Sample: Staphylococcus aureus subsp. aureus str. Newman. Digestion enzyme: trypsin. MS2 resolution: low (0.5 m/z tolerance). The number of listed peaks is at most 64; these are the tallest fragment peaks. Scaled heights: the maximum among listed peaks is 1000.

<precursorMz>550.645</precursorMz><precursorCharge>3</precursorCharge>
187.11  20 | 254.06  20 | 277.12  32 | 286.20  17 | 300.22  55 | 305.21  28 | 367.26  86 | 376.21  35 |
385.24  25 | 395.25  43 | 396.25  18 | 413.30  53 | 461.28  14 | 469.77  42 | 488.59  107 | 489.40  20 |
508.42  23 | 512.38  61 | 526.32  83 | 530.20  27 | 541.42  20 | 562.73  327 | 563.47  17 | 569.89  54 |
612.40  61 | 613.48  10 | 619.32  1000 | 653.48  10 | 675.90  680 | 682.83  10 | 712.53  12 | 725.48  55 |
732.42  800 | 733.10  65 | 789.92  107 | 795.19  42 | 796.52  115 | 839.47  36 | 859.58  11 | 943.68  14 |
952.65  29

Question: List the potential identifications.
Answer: ADLLLWFLR(+10.01)PEMK(+8.01) [99%]

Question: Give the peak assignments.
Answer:
b2 187.11
b3 300.22
b4-H2O 395.25
b4 413.30
y7++ 469.77
y11+++ 488.59
b5-H2O 508.42
y4 512.38
b5 526.32
y8++ 562.73
b9++ 569.89
y9++ 619.32
y10++ 675.90
b6 712.53
y11++ 732.42
y12++ 789.92
b7 859.58

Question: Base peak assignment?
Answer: The ion y9++ gives the peak at m/z 619.32; it corresponds to the last 9 residues (LWFLRPEMK), charge 2+.

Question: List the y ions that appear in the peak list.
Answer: y4, y7, y8, y9, y10, y11 and y12.